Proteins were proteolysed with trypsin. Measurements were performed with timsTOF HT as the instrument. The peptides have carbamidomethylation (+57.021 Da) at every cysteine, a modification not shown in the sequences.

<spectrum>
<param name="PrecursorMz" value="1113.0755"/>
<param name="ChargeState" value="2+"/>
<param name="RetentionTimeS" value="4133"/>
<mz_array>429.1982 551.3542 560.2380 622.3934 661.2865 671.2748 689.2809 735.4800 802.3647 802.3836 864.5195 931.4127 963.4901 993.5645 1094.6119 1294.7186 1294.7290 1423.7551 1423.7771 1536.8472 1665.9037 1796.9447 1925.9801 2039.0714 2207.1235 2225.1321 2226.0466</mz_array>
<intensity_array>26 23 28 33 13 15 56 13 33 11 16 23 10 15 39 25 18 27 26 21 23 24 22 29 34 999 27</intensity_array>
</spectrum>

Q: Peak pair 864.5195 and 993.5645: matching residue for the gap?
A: Here the gap is 129.0450, a match for glutamate (E) with its residue mass of 129.0426.

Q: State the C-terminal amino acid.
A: Lysine (K)

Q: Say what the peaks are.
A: {"551.3542": "y4", "622.3934": "y5 +A", "735.4800": "y6 +L", "864.5195": "y7 +E", "993.5645": "y8 +E", "1094.6119": "y9 +T", "1294.7290": "y11 +SL", "1423.7771": "y12 +E", "1536.8472": "y13 +I", "1665.9037": "y14 +Q(deam)", "1796.9447": "y15 +M", "1925.9801": "y16 +E", "963.4901": "y16^2+", "2039.0714": "y17 +L", "429.1982": "b4", "560.2380": "b5 +M", "689.2809": "b6 +Q(deam)", "802.3647": "b7 +I", "931.4127": "b8 +E", "671.2748": "b6-18", "661.2865": "a6", "2225.1321": "precursor"}

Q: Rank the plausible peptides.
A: ADLEMQ(deam)IESLTEELAYLKK
Confidence: confident